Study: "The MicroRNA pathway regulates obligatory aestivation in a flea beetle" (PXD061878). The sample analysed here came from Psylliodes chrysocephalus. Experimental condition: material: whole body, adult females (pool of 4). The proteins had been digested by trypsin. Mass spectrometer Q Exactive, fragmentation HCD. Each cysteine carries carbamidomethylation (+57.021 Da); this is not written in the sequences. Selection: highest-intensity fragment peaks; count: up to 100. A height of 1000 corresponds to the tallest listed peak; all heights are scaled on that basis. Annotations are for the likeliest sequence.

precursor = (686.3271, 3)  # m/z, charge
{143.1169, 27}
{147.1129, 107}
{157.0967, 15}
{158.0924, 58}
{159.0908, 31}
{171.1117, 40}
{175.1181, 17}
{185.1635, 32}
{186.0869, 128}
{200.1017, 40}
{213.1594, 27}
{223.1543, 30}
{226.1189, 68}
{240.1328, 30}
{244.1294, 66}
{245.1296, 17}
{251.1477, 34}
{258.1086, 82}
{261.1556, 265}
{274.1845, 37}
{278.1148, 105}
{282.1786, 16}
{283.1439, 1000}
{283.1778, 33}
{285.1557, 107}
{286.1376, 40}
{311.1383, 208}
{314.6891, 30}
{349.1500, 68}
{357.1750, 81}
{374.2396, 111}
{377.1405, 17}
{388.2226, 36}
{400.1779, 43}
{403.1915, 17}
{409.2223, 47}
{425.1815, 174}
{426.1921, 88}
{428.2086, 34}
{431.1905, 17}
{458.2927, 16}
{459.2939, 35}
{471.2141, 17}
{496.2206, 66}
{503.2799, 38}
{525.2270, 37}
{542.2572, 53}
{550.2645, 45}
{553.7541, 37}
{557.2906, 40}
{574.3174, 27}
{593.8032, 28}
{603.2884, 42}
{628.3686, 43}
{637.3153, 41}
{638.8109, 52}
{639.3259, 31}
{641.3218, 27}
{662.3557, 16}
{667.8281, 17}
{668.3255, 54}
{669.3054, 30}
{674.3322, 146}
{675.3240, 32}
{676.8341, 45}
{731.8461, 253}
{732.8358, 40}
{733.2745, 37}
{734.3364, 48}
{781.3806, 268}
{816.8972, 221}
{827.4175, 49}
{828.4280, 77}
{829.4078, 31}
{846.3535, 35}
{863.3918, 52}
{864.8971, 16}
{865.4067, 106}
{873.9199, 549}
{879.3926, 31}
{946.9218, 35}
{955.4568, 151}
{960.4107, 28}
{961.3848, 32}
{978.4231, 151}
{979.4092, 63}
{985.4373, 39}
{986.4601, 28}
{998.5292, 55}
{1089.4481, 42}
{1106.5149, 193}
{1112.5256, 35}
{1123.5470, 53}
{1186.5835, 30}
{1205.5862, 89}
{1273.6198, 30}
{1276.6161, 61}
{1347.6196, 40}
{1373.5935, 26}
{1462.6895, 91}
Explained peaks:
* 147.1129 = y1+ +K
* 261.1556 = y2+ +N
* 374.2396 = y3+ +L
* 503.2799 = y4+ +E
* 574.3174 = y5+ +A
* 863.3918 = y7+ +EC
* 978.4231 = y8+ +D
* 1106.5149 = y9+ +K
* 553.7541 = y9++
* 1205.5862 = y10+ +V
* 603.2884 = y10++
* 1276.6161 = y11+ +A
* 638.8109 = y11++
* 674.3322 = y12++ +A
* 1462.6895 = y13+ +D
* 731.8461 = y13++
* 781.3806 = y14++ +V
* 816.8972 = y15++ +A
* 873.9199 = y16++ +N
* 955.4568 = y17++ +Y
* 311.1383 = b2+ +FY
* 425.1815 = b3+ +N
* 496.2206 = b4+ +A
* 244.1294 = y2-NH3+
* 557.2906 = y5-NH3+
* 846.3535 = y7-NH3+
* 960.4107 = y8-H2O+
* 961.3848 = y8-NH3+
* 865.4067 = y16-NH3++
* 946.9218 = b17-H2O++
* 283.1439 = a2+
* 143.1169 = int(AV-CO)
* 158.0924 = int(NA-CO)
* 171.1117 = int(AV)
* 186.0869 = int(NA)
* 258.1086 = int(DAA)
* 278.1148 = int(YN)
* 285.1557 = int(NAV)
* 286.1376 = int(AVD)
* 349.1500 = int(YNA)
* 357.1750 = int(ELN)
Peptide candidates: {"FYNAVDAAVKDECAELNK": 0.99}
Mods: only the fixed ones | Chemical formula: C89H137N23O31S | Calculated monoisotopic mass: 2055.9572 Da | Share of listed intensity explained: 72% | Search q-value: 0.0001 | Protein match: Uncharacterized protein (PSYICH_LOCUS2365, A0A9P0CK82) | Residues: 213-230 | Taxon: Psylliodes chrysocephalus | Residues the ladder does not order: E12-C13